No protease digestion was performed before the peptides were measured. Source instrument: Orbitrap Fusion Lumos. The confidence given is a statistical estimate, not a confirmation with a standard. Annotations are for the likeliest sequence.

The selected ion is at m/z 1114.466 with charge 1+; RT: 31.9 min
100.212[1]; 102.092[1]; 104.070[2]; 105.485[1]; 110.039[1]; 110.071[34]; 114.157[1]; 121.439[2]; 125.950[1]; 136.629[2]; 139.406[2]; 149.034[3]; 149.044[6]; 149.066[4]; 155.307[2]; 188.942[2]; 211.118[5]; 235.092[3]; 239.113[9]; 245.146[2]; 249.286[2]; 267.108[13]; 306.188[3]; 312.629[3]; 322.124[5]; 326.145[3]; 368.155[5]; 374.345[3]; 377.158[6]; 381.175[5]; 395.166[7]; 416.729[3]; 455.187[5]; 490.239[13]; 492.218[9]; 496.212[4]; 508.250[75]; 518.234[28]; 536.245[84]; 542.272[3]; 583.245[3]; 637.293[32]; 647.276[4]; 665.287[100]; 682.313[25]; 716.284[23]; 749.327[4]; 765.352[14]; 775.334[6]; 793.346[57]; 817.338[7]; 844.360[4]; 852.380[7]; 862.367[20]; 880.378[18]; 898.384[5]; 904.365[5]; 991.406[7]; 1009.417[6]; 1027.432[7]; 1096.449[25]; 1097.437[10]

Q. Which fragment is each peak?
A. 110.07 = imm. H | 211.12 = internal TH-CO | 235.09 = y2 | 239.11 = internal TH | 267.11 = internal HE | 322.12 = y3 | 326.15 = internal STH | 368.16 = internal THE | 377.16 = internal HEQ-H2O | 395.17 = internal HEQ | 455.19 = internal STHE | 496.21 = internal THEQ | 508.25 = a5 | 518.23 = b5-H2O | 536.25 = b5 | 637.29 = a6 | 647.28 = b6-H2O | 665.29 = b6 | 716.28 = y6 | 765.35 = a7 | 775.33 = b7-H2O | 793.35 = b7 | 817.34 = y7 | 852.38 = a8 | 862.37 = b8-H2O | 880.38 = b8 | 904.37 = y8 | 991.41 = b9-H2O | 1009.42 = b9 | 1096.45 = p-H2O | 1097.44 = p-NH3

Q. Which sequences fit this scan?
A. (pyro)-QVSTHEQSES
Match probability: 99%